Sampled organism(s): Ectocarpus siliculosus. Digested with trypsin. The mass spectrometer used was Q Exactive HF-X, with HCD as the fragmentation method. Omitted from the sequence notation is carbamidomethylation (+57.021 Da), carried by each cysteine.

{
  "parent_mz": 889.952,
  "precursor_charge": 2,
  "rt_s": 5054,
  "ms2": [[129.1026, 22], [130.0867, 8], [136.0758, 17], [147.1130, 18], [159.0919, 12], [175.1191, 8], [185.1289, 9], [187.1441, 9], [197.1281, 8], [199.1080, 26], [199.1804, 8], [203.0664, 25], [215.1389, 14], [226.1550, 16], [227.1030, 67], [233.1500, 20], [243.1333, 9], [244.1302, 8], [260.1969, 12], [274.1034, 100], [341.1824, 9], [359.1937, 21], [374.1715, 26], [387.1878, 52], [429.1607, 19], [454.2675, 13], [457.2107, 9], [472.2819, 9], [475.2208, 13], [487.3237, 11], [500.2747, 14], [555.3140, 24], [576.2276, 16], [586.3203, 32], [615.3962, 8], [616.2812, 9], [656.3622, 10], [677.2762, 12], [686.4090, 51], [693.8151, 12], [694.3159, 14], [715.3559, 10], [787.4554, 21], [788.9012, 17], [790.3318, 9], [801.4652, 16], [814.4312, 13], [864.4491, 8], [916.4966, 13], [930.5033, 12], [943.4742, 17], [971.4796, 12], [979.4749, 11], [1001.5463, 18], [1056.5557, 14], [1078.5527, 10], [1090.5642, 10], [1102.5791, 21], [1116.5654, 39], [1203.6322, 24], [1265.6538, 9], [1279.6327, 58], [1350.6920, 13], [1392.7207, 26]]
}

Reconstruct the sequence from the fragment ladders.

The 2+ precursor at m/z 889.952 corresponds to a neutral mass of 1777.889 Da.

Reading from the C-terminal end, the y series starts at water plus a proton (19.018):
y1 147.1130: +128.0952 = K
y2 260.1969: +113.0839 = L/I
y4 487.3237: +227.1268 = a gap that fits A + R, or L/I + N, or Q + V (order open)
y6 801.4652: +314.1415 = a gap that fits Q + W (order open)
y7 930.5033: +129.0381 = E
y8 1001.5463: +71.0430 = A
y9 1116.5654: +115.0191 = D
y10 1279.6327: +163.0673 = Y
y11 1392.7207: +113.0880 = L/I
Beyond the last y ion, up to the whole peptide (MH+): 386.18 = unidentified residues

b ladder, read from the N-terminal end, beginning with a proton (1.007):
b2 203.0664: +202.0591 = a gap that fits A + M, or D + S (order open)
b3 274.1034: +71.0370 = A
b4 387.1878: +113.0844 = L/I
b5 500.2747: +113.0869 = L/I

These singly charged ions give only part of the sequence: <gap 202.0591>ALLYDAE<gap 314.1415><gap 227.1268>LK. Mass does not tell L from I, so L stands for either.

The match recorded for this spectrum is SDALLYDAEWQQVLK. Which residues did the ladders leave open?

The gap of 202.0591 is SD, calculated 202.059.
The gap of 314.1415 is WQ, calculated 314.138.
The gap of 227.1268 is QV, calculated 227.127.
The peptide's calculated mass is 1777.889 Da.

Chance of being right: 0.99
Peak identities: 147.1130 y1, 260.1969 y2, 487.3237 y4, 801.4652 y6, 930.5033 y7, 1001.5463 y8, 1116.5654 y9, 1279.6327 y10, 1392.7207 y11, 203.0664 b2, 274.1034 b3, 387.1878 b4, 500.2747 b5, 129.1026 y1-18, 130.0867 y1-17, 359.1937 a4, 136.0758 Imm-Y, 159.0919 Imm-W